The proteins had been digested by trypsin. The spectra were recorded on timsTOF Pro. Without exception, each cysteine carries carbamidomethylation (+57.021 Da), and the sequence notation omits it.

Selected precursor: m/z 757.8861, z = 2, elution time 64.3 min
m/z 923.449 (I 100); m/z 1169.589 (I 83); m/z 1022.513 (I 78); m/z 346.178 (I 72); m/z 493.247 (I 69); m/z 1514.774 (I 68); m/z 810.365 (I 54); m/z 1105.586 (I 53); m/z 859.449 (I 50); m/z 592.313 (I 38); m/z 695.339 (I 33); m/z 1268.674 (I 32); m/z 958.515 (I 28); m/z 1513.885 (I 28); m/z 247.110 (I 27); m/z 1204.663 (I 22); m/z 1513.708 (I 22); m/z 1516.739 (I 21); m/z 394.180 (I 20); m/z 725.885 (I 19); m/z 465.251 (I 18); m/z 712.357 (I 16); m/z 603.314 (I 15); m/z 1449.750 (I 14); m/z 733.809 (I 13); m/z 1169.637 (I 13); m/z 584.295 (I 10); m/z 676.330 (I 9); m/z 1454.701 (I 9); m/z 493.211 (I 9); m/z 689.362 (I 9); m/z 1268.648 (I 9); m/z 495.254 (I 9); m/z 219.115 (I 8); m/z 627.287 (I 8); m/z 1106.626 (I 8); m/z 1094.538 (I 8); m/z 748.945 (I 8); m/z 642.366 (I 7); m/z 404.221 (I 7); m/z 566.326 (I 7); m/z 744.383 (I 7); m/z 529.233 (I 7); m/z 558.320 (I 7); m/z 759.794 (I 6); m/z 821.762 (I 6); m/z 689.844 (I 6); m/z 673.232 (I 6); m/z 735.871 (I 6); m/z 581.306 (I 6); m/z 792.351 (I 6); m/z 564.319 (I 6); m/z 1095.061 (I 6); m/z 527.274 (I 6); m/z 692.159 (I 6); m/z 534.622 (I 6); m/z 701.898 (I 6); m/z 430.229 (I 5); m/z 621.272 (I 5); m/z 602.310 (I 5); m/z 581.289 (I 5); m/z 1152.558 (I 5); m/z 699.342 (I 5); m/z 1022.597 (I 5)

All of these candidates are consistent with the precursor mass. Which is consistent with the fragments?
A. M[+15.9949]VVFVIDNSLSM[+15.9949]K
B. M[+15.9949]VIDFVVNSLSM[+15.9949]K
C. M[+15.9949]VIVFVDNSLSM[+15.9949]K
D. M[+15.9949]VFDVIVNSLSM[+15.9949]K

A, sequence M[+15.9949]VVFVIDNSLSM[+15.9949]K. The number of matched b and y ions is 11 for A, 4 for B, 5 for C and 5 for D.

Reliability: confident, 99%
Fragment assignments: y8 = 923.449, y10 = 1169.589, y9 = 1022.513, b3 = 346.178, b4 = 493.247, y7 = 810.365, y10-64 = 1105.586, y8-64 = 859.449, b5 = 592.313, y6 = 695.339, y9-64 = 958.515, b2 = 247.110, prec-64^2 = 725.885, a4 = 465.251, y11 = 1268.648, a2 = 219.115, y7-18 = 792.351, a5 = 564.319, y5 = 581.289, y10-17 = 1152.558